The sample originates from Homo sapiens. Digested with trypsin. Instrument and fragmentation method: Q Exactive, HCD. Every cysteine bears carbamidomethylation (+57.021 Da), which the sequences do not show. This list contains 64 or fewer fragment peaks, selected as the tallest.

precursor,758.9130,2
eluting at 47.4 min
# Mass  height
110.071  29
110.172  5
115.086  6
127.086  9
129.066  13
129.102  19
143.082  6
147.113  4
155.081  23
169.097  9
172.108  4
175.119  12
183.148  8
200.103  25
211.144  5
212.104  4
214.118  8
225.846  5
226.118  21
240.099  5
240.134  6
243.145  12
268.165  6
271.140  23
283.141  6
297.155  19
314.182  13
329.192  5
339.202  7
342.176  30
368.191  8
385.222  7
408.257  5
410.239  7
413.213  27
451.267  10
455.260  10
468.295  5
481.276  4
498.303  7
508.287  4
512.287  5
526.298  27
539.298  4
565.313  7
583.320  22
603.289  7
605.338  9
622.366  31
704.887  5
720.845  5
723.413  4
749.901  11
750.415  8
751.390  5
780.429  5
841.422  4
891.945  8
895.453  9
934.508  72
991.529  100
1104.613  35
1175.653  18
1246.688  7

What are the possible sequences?
AGAAAALGPGGTPGPPVR
Confidence: near certain, 99%
Alternatives: nothing close

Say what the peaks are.
int(AA-CO) (115.086), int(GP-CO) (127.086), b2 (129.066), int(AA) (143.082), int(GP) (155.081), a3 (172.108), y1 (175.119), b3 (200.103), int(GPG) (212.104), int(AAA) (214.118), a4 (243.145), int(LGP) (268.165), b4 (271.140), a5 (314.182), int(ALGP) (339.202), b5 (342.176), b6 (413.213), y4-NH3 (451.267), y4 (468.295), a7 (498.303), b7-H2O (508.287), b7 (526.298), b8-H2O (565.313), b8 (583.320), y6-NH3 (605.338), y6 (622.366), y7 (723.413), p-H2O^2+ (749.901), y8 (780.429), b12 (895.453), y10 (934.508), y11 (991.529), y12 (1104.613), y13 (1175.653), y14 (1246.688)

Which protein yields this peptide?
SWI/SNF-related matrix-associated actin-dependent regulator of chromatin subfamily D member 1 (SMARCD1, Q96GM5), residues 22 to 39.

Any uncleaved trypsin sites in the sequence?
There are none.